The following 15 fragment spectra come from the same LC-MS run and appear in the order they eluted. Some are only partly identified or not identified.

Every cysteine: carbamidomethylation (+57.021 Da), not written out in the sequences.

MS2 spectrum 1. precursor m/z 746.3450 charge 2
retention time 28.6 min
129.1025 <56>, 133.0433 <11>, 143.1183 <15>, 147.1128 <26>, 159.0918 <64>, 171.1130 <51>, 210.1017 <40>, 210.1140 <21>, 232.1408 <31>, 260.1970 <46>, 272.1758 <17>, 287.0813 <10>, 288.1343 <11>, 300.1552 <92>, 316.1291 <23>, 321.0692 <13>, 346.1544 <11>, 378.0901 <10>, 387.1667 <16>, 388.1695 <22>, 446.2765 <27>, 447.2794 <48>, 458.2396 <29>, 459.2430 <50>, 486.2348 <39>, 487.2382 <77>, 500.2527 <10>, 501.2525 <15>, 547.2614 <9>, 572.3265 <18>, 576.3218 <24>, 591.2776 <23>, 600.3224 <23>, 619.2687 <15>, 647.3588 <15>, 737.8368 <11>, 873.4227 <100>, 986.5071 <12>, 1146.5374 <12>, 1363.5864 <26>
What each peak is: y2 +GR at 232.14, y4 +WE at 547.26, y7 +PTQ at 873.42, y8 +L at 986.51, y9 +C at 1146.54, y11 +GC at 1363.59, b3 +KGC at 346.15, b5 +CL at 619.27, a5 at 591.28, precursor-NH3^2 at 737.84, internal GCC at 378.09, imm(C(cam)) at 133.04, imm(W) at 159.09
Sequence: KGCCLPTQWEGR
Certainty: 99%
Calculated mass: 1490.6759 Da; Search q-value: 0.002; Termini: one end was not made by the enzyme

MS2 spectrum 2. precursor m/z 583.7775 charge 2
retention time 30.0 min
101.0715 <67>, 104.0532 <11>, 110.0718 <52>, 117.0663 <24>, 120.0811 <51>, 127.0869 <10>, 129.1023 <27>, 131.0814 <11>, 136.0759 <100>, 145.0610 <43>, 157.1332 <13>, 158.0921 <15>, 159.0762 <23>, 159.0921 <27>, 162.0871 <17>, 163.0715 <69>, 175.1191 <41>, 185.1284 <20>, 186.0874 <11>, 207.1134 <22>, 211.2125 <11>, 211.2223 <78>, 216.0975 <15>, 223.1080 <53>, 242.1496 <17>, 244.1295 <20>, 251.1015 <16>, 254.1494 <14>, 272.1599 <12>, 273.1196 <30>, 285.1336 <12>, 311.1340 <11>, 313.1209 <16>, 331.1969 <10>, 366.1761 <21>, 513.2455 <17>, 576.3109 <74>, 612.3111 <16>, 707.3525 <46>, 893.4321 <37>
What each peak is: y1 +R at 175.12, y6 at 576.31, y7 +M at 707.35, y8 +W at 893.43, b2 +SG at 145.06, b3 +Q at 273.12, y1-NH3 at 158.09, a2 at 117.07, imm(Q) at 101.07, imm(M) at 104.05, imm(W) at 159.09
Sequence: SGQWMGSGSLR selected as M+1
Certainty: 85%
Calculated mass: 1164.5346 Da

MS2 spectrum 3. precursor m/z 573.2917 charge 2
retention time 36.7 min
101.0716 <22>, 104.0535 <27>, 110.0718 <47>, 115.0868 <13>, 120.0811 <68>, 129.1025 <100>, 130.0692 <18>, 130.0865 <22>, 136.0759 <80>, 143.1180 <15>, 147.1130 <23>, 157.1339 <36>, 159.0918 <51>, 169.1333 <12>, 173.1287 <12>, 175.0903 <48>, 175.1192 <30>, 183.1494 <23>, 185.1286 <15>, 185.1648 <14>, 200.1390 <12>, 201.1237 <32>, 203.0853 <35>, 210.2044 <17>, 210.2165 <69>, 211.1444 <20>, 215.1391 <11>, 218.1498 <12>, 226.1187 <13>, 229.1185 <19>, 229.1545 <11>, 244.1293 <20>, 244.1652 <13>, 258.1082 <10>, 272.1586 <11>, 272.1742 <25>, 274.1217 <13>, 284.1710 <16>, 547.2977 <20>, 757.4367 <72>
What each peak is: y1 +R at 175.12, y2 +P at 272.17, y4 +FQ at 547.30, y6 +PL at 757.44, b2 +MA at 203.09, b3 +A at 274.12, a2 at 175.09, internal AAD at 258.11, imm(Q) at 101.07, imm(M) at 104.05, imm(F) at 120.08
Sequence: MAADPLFQPR
Certainty: 99%
Calculated mass: 1144.5699 Da; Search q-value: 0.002; Termini: one end was not made by the enzyme

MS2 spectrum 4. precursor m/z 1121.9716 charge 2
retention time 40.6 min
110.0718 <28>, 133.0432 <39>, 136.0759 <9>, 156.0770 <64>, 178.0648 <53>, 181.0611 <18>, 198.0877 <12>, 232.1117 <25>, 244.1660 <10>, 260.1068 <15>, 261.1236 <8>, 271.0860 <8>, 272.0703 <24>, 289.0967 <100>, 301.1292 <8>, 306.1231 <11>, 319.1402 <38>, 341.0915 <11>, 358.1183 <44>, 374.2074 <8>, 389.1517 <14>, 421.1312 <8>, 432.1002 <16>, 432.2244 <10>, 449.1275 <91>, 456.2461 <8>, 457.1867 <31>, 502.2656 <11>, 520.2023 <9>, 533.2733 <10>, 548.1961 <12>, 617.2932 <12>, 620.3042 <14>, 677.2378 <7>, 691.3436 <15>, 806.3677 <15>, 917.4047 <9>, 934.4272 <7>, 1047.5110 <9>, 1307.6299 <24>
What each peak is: y1 +H at 156.08, y2 +Y at 319.14, y3 +L at 432.22, y4 +T at 533.27, y5 +S at 620.30, y6 +A at 691.34, y7 +D at 806.37, y8 +Q at 934.43, y9 +L at 1047.51, y11 +PY at 1307.63, b2 +CQ at 289.10, b3 +C at 449.13, b4 +V at 548.20, b5 +E at 677.24, y2-H2O at 301.13, y8-NH3 at 917.40, b2-H2O at 271.09, b2-NH3 at 272.07, b3-NH3 at 432.10, a1 at 133.04, a3 at 421.13, a4 at 520.20, internal CV-CO at 232.11, internal CV at 260.11, internal PY at 261.12, internal PYL at 374.21, internal CVE at 389.15, internal PYLQ at 502.27, internal PYLQD at 617.29, imm(H) at 110.07, imm(Y) at 136.08
Sequence: CQCVEGSDPYLQDASTLYH
Certainty: 99%
Calculated mass: 2241.9307 Da; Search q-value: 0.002; Termini: one end was not made by the enzyme

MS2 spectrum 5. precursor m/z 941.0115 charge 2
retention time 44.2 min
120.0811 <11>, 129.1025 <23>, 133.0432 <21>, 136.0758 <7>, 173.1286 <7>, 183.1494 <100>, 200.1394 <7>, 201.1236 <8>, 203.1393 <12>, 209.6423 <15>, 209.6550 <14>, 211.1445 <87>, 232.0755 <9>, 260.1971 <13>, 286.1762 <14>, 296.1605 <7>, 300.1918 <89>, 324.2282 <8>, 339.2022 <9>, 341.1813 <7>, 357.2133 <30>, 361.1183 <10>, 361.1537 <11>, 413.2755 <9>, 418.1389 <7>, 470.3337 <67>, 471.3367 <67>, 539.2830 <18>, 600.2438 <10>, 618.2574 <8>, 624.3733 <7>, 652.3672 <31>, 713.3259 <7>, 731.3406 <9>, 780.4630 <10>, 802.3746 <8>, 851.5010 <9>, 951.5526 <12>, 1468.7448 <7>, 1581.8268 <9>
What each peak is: y2 +IA at 203.14, y3 +P at 300.19, y4 +I at 413.28, y10 at 951.55, b2 +SL at 201.12, b3 +C at 361.15, b6 +AEG at 618.26, b7 +I at 731.34, b8 +A at 802.37, b15 at 1468.74, b16 +I at 1581.83, b6-H2O at 600.24, b7-H2O at 713.33, a2 at 173.13, internal PPT at 296.16, internal IPI at 324.23, internal SGVI at 357.21, internal CAE at 361.12, internal CAEG at 418.14, internal PPTSGV at 539.28, imm(C(cam)) at 133.04
Sequence: SLCAEGIAKPPTSGVIPIA
Certainty: 99%
Calculated mass: 1880.0077 Da; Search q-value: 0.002; Termini: one end was not made by the enzyme

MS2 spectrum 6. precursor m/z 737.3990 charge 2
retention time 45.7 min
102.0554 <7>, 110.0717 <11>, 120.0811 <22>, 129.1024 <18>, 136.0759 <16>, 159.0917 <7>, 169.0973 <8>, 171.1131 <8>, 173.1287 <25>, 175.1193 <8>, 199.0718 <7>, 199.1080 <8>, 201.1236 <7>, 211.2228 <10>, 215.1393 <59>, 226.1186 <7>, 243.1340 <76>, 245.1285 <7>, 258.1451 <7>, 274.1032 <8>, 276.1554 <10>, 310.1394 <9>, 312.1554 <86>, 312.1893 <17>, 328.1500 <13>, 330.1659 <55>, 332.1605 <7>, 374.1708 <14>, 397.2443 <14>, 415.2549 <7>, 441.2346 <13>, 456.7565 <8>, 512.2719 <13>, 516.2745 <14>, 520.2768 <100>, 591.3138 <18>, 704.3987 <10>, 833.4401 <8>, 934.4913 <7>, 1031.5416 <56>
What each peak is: y2 +EK at 276.16, y4 +PF at 520.28, y5 +A at 591.31, y6 +L at 704.40, y7 +E at 833.44, y8 +T at 934.49, y9 +P at 1031.54, y9^2 at 516.27, b2 +LE at 243.13, b3 +S at 330.17, y1-H2O at 129.10, y2-H2O at 258.15, b3-H2O at 312.16, a2 at 215.14, internal AP at 169.10, internal PT-CO at 171.11, internal SI-CO at 173.13, internal PT at 199.11, internal SI at 201.12, internal PF at 245.13, internal PTE-H2O at 310.14, internal IPT at 312.19, internal PTE at 328.15, internal PFE at 374.17, internal IPTE at 441.23, internal PTELA at 512.27, imm(E) at 102.06, imm(F) at 120.08
Sequence: LESIPTELAPFEK
Certainty: 99%
Calculated mass: 1472.7763 Da; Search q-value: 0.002; Termini: one end was not made by the enzyme

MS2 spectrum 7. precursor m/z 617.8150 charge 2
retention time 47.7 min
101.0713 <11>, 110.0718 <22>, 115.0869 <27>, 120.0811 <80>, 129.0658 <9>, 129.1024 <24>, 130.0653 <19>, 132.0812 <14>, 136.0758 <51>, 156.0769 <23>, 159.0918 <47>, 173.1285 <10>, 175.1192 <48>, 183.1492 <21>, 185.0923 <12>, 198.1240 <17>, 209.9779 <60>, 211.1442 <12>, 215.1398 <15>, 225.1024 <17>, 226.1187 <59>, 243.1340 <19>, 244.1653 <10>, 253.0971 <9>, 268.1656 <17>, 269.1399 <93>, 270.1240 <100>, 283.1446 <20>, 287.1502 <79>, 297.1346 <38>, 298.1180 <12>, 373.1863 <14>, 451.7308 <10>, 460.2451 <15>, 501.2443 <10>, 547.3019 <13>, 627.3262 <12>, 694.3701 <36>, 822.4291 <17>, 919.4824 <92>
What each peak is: y1 +R at 175.12, y4 +QML at 547.30, y5 +F at 694.37, y6 +Q at 822.43, y7 +P at 919.48, y7^2 at 460.25, y7-NH3^2 at 451.73, b2-H2O at 297.13, b2-NH3 at 298.12, a1 at 101.07, a2 at 287.15, internal PQ-CO at 198.12, internal PQ at 226.12, internal PQF at 373.19, internal PQFQ at 501.24, imm(F) at 120.08, imm(W) at 159.09
Sequence: QWPQFQMLR selected as M+1
Certainty: 99%
Calculated mass: 1232.6124 Da; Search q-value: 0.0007

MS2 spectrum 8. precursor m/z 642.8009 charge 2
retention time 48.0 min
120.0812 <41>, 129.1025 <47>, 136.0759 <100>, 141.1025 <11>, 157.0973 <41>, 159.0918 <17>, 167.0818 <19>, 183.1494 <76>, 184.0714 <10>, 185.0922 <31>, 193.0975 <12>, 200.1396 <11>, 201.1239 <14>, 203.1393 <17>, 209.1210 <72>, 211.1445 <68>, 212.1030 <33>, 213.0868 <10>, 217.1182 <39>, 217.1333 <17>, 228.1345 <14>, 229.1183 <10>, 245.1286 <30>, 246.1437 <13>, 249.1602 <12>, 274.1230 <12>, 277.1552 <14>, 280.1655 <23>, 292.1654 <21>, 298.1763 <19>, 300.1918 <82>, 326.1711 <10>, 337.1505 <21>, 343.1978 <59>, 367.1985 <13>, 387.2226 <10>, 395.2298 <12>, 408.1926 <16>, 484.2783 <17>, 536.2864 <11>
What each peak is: y2 +LA at 203.14, y3 +P at 300.19, y4 +S at 387.22, y5 +P at 484.28, b3-H2O at 184.07, internal LPS-H2O at 280.17, internal LPS at 298.18, internal LPSP at 395.23, imm(Y) at 136.08
Sequence: GSGYYCLPSPLA
Certainty: 75%

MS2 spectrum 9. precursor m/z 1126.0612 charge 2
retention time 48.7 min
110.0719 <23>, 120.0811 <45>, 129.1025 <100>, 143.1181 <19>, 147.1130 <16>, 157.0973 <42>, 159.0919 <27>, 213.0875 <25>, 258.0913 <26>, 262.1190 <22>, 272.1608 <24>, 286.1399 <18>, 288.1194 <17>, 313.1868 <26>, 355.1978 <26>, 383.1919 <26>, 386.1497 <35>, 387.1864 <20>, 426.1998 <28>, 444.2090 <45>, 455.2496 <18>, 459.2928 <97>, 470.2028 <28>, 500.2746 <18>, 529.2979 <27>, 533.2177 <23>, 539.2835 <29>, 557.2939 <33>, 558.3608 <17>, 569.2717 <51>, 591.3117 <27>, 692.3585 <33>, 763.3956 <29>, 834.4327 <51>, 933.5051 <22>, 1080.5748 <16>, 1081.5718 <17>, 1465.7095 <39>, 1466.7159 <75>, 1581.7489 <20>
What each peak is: y1 +K at 147.11, y6 at 591.31, y7 +T at 692.36, y8 +A at 763.40, y9 +A at 834.43, y10 +V at 933.51, y11 +F at 1080.57, y14 +PCQ at 1465.71, b2 +GV at 157.10, b3 +E at 286.14, b4 +T at 387.19, b5 +G at 444.21, b6 +I at 557.29, y3-NH3 at 272.16, b5-H2O at 426.20, b6-H2O at 539.28, a2 at 129.10, a6 at 529.30, internal DP at 213.09, internal PC at 258.09, internal ETG at 288.12, internal PCQ at 386.15, internal PCQF at 533.22, imm(F) at 120.08, y11 13C at 1081.57, y14 13C at 1466.72
Sequence: GVETGILDPCQFVAATSTNAAK selected as M+1
Certainty: 99%
Calculated mass: 2249.0998 Da; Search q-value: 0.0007

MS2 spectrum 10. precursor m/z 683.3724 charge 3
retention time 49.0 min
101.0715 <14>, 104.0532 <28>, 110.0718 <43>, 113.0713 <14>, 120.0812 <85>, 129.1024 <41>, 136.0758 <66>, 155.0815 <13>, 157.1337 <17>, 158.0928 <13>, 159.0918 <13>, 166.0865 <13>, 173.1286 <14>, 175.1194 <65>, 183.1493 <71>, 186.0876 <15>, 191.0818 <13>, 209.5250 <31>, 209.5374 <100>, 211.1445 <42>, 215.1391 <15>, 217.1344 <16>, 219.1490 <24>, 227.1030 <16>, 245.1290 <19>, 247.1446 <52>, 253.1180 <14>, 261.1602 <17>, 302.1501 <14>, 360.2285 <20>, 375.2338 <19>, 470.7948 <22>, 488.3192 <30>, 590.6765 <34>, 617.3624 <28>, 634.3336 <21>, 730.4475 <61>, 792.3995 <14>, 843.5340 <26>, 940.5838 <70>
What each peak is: y1 +R at 175.12, y3 +SL at 375.23, y4 +I at 488.32, y5 +E at 617.36, y6 +L at 730.45, y7 +L at 843.53, y8 +P at 940.58, y8^2 at 470.79, b7 at 792.40, y1-NH3 at 158.09, a2 at 215.14, imm(Q) at 101.07, imm(M) at 104.05, imm(H) at 110.07
Sequence: IEHQNLGMNAPLLEISLR
Certainty: 40%

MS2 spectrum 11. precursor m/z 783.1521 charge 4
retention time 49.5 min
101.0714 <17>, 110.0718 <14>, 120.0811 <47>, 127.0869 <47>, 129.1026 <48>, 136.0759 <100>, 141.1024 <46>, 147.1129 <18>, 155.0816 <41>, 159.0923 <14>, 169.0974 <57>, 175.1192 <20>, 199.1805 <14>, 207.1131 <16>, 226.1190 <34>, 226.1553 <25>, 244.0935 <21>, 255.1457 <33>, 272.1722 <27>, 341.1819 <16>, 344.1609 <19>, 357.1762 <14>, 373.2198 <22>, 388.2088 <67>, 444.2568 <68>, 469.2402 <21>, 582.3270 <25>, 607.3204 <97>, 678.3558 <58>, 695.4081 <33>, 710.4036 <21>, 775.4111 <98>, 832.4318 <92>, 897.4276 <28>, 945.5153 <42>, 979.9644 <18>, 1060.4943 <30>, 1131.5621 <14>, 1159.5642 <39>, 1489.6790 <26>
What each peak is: y1 +R at 175.12, y2 +P at 272.17, y3 +T at 373.22, y4 +A at 444.26, y5 +Y at 607.32, y6 +A at 678.36, y7 +P at 775.41, y7^2 at 388.21, y8 +G at 832.43, y9 +L at 945.52, b7 at 897.43, b8 +Y at 1060.49, b9 +V at 1159.56, b12 +SQD at 1489.68, y2-NH3 at 255.15, a2 at 207.11, a9 at 1131.56, internal GP-CO at 127.09, internal PA-CO at 141.10, internal GP at 155.08, internal PA at 169.10, internal GPA at 226.12, internal PK at 226.16, internal QD at 244.09, internal DPK at 341.18, internal DQL at 357.18, internal QDPK at 469.24, internal PKDQL at 582.33, internal PKDQLL at 695.41, imm(Q) at 101.07, imm(F) at 120.08, imm(Y) at 136.08
Sequence: AYLRDFMYVSQDPKDQLLLGPAYATPR selected as M+1
Certainty: 95%
Calculated mass: 3127.5801 Da; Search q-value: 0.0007

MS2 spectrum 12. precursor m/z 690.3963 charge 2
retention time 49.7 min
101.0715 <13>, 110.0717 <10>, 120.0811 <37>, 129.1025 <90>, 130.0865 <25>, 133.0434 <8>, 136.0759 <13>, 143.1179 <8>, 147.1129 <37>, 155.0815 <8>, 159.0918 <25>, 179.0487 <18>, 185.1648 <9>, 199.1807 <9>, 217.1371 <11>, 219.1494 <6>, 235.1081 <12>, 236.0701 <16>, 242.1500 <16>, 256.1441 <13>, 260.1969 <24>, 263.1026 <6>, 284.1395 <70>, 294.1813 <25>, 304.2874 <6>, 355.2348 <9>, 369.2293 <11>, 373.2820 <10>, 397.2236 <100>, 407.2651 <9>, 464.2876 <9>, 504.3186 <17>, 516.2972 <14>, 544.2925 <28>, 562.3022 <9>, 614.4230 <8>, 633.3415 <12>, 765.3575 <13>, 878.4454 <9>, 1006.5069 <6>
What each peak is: y1 +K at 147.11, y2 +L at 260.20, y3 +L at 373.28, y5 +LQ at 614.42, b6 at 765.36, b7 +L at 878.45, b8 +Q at 1006.51, y1-H2O at 129.10, y1-NH3 at 130.09, internal LLQ at 355.23, imm(Q) at 101.07, imm(F) at 120.08, imm(C(cam)) at 133.04
Sequence: KSCEFLLQLLK selected as M+1
Certainty: 99%
Calculated mass: 1377.7690 Da; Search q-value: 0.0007

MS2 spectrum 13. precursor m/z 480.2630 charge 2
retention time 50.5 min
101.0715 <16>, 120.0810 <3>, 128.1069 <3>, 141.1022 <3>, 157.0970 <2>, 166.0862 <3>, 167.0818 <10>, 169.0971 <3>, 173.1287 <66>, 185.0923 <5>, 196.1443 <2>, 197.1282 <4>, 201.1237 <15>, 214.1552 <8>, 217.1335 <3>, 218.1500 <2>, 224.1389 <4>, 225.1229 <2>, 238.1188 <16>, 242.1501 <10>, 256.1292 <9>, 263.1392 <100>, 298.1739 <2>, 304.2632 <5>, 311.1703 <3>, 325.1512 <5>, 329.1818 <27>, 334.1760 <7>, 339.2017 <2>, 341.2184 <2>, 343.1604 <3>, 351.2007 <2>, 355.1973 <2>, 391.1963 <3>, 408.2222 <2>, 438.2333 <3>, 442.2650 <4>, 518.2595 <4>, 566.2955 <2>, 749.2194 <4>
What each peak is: y1 +F at 166.09, y2 +P at 263.14, y3 +A at 334.18, y5 +PS at 518.26, b2 +SI at 201.12, b3 +Q at 329.18, b4 +L at 442.27, b3-H2O at 311.17, a2 at 173.13, internal AP-CO at 141.10, internal PS-CO at 157.10, internal PS-H2O at 167.08, internal AP at 169.10, internal PS at 185.09, internal IQ-CO at 214.16, internal PSA-H2O at 238.12, internal IQ at 242.15, internal PSA at 256.13, internal LPS at 298.17, internal QLP at 339.20, imm(Q) at 101.07, imm(F) at 120.08
Sequence: SIQLPSAPF
Certainty: 99%
Calculated mass: 958.5124 Da; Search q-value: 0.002; Termini: one end was not made by the enzyme

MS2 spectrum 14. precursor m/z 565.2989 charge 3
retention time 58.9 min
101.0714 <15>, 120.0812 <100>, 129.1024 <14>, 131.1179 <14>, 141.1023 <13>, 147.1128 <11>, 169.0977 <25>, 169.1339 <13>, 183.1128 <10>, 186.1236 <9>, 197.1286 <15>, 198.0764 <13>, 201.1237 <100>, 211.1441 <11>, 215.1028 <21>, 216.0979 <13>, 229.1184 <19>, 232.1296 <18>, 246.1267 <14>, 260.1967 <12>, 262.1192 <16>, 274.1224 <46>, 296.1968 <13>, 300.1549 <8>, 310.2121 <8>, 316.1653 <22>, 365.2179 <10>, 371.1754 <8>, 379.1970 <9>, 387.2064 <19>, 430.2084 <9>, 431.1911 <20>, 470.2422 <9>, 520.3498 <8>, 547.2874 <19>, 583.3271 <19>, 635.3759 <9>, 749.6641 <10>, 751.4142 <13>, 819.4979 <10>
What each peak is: y1 +K at 147.11, y2 +L at 260.20, y4 +FL at 520.35, y5 +D at 635.38, y7 +AL at 819.50, b2 +DL at 229.12, y1-H2O at 129.10, a2 at 201.12, internal ALD at 300.15, imm(Q) at 101.07, imm(F) at 120.08
Sequence: DLGSSQASQALDFLLK selected as M+1
Certainty: 90%
Calculated mass: 1691.8730 Da; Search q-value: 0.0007

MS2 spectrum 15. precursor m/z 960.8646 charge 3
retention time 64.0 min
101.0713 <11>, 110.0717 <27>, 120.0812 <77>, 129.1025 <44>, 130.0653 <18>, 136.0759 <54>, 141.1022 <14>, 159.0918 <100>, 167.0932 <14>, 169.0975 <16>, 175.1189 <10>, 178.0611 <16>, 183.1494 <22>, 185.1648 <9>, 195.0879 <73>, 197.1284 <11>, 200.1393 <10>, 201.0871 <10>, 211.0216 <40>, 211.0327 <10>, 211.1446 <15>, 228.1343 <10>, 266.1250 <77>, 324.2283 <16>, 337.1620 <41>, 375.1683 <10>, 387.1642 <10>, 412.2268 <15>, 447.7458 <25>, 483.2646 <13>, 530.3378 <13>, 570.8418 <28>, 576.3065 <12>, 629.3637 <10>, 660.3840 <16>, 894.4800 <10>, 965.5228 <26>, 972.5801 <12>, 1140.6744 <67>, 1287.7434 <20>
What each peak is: y4 at 530.34, y8 at 972.58, y10 +PA at 1140.67, y10^2 at 570.84, y11 +F at 1287.74, b2 +GH at 195.09, b3 +A at 266.13, b4 +A at 337.16, b7 +PIL at 660.38, b8^2 +Y at 412.23, b9 +A at 894.48, b9^2 at 447.75, b10 +A at 965.52, b10^2 at 483.26, b11^2 +W at 576.31, y1-H2O at 129.10, y3-NH3^2 at 200.14, a2 at 167.09, internal AP-CO at 141.10, internal AP at 169.10, internal PI-CO at 183.15, internal AE at 201.09, internal PI at 211.14, internal LN at 228.13, internal PIL at 324.23, internal WAE at 387.16, internal PILYAA at 629.36, imm(H) at 110.07, imm(F) at 120.08, imm(Y) at 136.08, imm(W) at 159.09
Sequence: GHAAPILYAAWAEAGLFPASELLNLRK selected as M+1
Certainty: 90%
Calculated mass: 2878.5494 Da; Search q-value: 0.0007

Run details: Biological source: Macrostomum lignano. Conditions of this sample: strain: DV1. The peptides result from digestion with trypsin. MS instrument: Q Exactive | fragmentation: HCD.